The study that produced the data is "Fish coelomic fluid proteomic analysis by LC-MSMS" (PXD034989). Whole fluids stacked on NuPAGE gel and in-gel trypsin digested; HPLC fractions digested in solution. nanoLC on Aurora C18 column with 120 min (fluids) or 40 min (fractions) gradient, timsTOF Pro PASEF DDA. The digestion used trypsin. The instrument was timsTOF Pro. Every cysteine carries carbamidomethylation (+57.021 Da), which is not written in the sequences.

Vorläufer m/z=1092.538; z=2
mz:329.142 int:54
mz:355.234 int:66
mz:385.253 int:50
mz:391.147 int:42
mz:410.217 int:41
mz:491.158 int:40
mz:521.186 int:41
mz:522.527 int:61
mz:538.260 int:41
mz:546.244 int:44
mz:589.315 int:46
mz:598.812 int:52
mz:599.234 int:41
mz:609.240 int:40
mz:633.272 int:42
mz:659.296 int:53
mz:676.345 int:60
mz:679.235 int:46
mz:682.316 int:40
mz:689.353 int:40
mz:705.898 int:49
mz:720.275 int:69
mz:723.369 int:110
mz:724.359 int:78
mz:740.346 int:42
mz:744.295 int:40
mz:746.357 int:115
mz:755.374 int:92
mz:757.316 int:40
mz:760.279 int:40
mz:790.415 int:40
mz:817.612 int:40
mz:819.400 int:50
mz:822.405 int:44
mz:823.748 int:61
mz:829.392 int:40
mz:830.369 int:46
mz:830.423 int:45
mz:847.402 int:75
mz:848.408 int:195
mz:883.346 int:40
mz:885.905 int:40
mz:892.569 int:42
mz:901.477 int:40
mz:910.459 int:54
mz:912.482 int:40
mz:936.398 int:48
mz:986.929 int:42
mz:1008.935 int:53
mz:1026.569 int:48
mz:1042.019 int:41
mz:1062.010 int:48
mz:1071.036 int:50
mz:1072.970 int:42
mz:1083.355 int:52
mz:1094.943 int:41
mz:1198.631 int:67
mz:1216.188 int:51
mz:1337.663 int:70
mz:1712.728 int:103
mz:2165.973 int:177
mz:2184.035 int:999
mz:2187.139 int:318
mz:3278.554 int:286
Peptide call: LLQMMETPSPFSVSLFNDK 0.60; or another sequence or form 0.40
Measured neutral mass: 2183.061 Da
Ions assigned: {"b3": 355.234, "y6": 723.369, "b6": 746.357, "b7-H2O": 829.392, "b7-NH3": 830.369, "b7": 847.402, "y12": 1337.663}